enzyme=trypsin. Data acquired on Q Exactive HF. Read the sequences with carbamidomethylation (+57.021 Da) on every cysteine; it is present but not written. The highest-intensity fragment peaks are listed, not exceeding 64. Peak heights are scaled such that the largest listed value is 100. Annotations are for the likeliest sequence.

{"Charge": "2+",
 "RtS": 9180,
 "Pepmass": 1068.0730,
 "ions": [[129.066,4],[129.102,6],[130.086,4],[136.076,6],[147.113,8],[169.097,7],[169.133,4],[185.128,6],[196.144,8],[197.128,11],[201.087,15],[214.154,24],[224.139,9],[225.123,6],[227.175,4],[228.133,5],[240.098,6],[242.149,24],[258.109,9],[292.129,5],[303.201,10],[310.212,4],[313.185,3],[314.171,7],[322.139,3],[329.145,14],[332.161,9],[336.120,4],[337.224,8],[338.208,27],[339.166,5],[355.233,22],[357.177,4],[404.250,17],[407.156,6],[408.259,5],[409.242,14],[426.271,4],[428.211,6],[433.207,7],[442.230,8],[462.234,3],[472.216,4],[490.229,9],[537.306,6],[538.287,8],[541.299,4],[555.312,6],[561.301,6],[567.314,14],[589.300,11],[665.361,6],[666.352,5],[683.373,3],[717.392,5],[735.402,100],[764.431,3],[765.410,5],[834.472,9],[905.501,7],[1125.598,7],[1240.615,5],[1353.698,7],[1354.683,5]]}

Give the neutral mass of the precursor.
The expression (m/z − 1.00728) × 2 evaluates to 2134.131 Da.

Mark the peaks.
m/z 147.113: y1
m/z 303.201: y3
m/z 404.250: y4
m/z 567.314: y5
m/z 735.402: y7
m/z 834.472: y8
m/z 905.501: y9
m/z 1125.598: y11
m/z 1240.615: y12
m/z 1353.698: y13
m/z 242.149: b2
m/z 355.233: b3
m/z 426.271: b4
m/z 555.312: b5
m/z 683.373: b6
m/z 129.102: y1-H2O
m/z 130.086: y1-NH3
m/z 717.392: y7-H2O
m/z 224.139: b2-H2O
m/z 225.123: b2-NH3
m/z 337.224: b3-H2O
m/z 338.208: b3-NH3
m/z 408.259: b4-H2O
m/z 409.242: b4-NH3
m/z 537.306: b5-H2O
m/z 538.287: b5-NH3
m/z 665.361: b6-H2O
m/z 666.352: b6-NH3
m/z 764.431: b7-H2O
m/z 765.410: b7-NH3
m/z 214.154: a2
m/z 169.097: internal PA
m/z 169.133: internal VP-CO
m/z 185.128: internal LA
m/z 197.128: internal VP
m/z 201.087: internal AE
m/z 227.175: internal LL
m/z 228.133: internal QV
m/z 240.098: internal EQ-H2O
m/z 258.109: internal EQ
m/z 292.129: internal GYA
m/z 314.171: internal LAE
m/z 322.139: internal YTG
m/z 329.145: internal AEQ
m/z 332.161: internal PAY
m/z 336.120: internal DGY
m/z 339.166: internal EQV-H2O
m/z 357.177: internal EQV
m/z 407.156: internal DGYA
m/z 428.211: internal AEQV
m/z 433.207: internal PAYT
m/z 442.230: internal LAEQ
m/z 490.229: internal PAYTG
m/z 589.300: internal PAYTGV
m/z 136.076: imm Y

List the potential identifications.
QLLAEQVLDGYAVPAYTGVK
Match confidence: 99%
Alternative assignments: nothing close